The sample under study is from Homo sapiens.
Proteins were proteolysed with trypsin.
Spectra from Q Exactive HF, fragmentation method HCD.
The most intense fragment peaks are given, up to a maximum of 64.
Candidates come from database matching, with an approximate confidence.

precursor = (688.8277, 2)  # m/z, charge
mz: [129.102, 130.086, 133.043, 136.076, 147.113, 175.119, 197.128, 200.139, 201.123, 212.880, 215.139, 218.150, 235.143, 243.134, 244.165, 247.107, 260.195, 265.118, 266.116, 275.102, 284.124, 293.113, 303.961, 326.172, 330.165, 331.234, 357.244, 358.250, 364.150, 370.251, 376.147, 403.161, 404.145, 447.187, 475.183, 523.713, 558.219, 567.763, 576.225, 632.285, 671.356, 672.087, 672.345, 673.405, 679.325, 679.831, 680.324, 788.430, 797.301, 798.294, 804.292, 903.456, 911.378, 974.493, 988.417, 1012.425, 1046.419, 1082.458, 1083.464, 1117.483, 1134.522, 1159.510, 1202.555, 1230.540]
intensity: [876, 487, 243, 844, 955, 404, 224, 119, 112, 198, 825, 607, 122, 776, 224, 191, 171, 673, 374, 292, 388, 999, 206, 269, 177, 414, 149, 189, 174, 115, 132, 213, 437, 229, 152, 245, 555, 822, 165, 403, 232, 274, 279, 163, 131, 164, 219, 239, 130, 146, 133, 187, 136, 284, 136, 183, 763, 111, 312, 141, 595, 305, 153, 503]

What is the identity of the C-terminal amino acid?
Lysine [K].

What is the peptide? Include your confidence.
LEC(cam)ADDRADLAK
Estimated confidence: 99%

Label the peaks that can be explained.
129.102 = y1-H2O+, 130.086 = y1-NH3+, 133.043 = immonium C(cam), 147.113 = y1+, 200.139 = y2-H2O+, 201.123 = y2-NH3+, 215.139 = a2+, 218.150 = y2+, 243.134 = b2+, 331.234 = y3+, 403.161 = b3+, 523.713 = b9++, 567.763 = y10++, 632.285 = y11++, 673.405 = y6+, 788.430 = y7+, 903.456 = y8+, 974.493 = y9+, 1046.419 = b9+, 1134.522 = y10+, 1159.510 = b10+, 1230.540 = b11+

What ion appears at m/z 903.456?
The signal at m/z 903.456 corresponds to y8+, namely the last 8 residues (DDRADLAK), charge 1+.